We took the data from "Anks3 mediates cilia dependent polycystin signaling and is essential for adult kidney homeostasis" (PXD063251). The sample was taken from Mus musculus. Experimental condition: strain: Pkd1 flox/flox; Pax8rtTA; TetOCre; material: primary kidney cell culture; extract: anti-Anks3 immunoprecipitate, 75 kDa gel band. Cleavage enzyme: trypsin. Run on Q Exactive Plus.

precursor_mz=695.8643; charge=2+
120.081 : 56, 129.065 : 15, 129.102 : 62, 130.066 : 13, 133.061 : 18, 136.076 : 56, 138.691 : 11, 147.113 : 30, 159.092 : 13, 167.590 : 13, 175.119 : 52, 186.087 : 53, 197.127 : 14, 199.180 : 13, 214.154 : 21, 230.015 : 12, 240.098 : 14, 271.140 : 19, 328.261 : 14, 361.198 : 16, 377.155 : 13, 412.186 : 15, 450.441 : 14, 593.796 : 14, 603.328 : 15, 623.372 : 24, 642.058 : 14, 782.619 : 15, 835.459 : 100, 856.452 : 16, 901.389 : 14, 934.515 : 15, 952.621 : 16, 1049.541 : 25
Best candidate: VGNADVPDYSLLK
Assignment confidence: confident, 99%
Other contenders: none in contention
Modifications: none
Calculated monoisotopic mass: 1389.7140 Da
Error: +0.0 ppm
Matched intensity: 50%
Protein: Host cell factor 2 (Hcfc2, Q9D968)
Residues: 556-568
Peak assignments: 147.113 y1, 623.372 y5, 835.459 y7, 934.515 y8, 1049.541 y9, 271.140 b3, 361.198 y6-NH3²⁺, 129.102 a2, 186.087 int NA, 197.127 int VP, 136.076 immonium Y